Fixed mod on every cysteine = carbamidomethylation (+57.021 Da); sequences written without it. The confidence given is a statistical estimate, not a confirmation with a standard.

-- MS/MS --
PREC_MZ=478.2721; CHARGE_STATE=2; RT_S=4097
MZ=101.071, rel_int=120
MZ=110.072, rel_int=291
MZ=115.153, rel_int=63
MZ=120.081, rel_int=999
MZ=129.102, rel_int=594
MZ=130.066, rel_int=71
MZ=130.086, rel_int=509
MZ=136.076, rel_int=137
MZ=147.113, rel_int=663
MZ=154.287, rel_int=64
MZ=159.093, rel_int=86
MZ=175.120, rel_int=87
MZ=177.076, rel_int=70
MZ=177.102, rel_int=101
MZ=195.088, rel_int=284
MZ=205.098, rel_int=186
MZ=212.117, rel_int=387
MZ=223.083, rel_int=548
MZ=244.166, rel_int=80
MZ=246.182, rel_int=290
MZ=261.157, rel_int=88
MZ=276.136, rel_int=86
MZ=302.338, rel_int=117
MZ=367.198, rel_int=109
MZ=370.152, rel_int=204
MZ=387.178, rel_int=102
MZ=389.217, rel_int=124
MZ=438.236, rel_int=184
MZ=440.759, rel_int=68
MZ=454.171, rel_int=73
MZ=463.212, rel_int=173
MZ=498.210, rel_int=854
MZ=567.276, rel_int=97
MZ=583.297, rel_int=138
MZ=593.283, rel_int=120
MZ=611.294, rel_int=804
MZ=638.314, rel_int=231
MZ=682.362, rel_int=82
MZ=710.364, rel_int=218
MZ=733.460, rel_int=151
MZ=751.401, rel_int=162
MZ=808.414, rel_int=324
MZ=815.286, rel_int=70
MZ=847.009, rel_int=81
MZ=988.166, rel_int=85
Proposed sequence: (+27.99)-GHFQLVVK
P(correct): 0.90
Modified residues: formylation on the N-terminus
Calculated monoisotopic mass: 954.5287 Da
Precursor mass error: +1.0 ppm
Explained intensity: 67%
Cleavages seen: 6 of 7
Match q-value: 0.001
Protein match: NADH-cytochrome b5 reductase 2 (MCR1, P36060)
Taxon: Saccharomyces cerevisiae
Order taken from the database: G1-H2
Ions assigned: y1 (147.113), y2 (246.182), y6 (733.460), b2 (223.083), b3 (370.152), b4 (498.210), b5 (611.294), b6 (710.364), y1-18 (129.102), y1-17 (130.086), b5-18 (593.283), a2 (195.088), a5 (583.297), int. FQ (276.136), int. FQL (389.217), Imm-Q (101.071), Imm-H (110.072), Imm-F (120.081)

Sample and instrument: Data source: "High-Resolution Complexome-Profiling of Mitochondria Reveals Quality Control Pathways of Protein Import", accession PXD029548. The sample was sourced from Saccharomyces cerevisiae. Sample conditions: material: isolated mitochondria; extract: digitonin-solubilised protein complexes, blue native gel slice; fraction: gel slice 113. Protein digestion was performed with trypsin. Instrument for these spectra: Orbitrap Exploris 480.